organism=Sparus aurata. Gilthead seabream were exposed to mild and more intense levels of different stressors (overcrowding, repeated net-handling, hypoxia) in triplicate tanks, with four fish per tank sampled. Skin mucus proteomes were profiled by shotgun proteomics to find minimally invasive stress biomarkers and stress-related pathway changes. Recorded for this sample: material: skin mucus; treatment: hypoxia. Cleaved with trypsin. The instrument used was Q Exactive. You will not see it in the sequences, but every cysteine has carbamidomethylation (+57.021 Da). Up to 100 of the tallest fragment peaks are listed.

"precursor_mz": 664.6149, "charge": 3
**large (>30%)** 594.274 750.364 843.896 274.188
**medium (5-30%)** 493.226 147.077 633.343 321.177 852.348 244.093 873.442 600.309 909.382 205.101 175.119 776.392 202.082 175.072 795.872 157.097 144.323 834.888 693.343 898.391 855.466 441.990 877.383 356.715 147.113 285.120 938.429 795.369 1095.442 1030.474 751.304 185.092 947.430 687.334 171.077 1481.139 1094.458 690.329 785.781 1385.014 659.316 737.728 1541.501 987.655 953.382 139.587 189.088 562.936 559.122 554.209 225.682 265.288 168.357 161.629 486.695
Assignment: SSSEDRGM(+15.99)STGMGVTGDSSK, probability 70% or SSSEDRGMSTGM(+15.99)GVTGDSSK, probability 20%
Precursor neutral mass: 1990.823 Da
Ions assigned, taking the likeliest candidate: 147.113 is y1; 321.177 is y3; 493.226 is y5; 594.274 is y6; 693.343 is y7; 750.364 is y8; 938.429 is y10; 909.382 is y18^2+; 175.072 is b2; 877.383 is y18-CH4SO^2+; 244.093 is b3-H2O; 147.077 is a2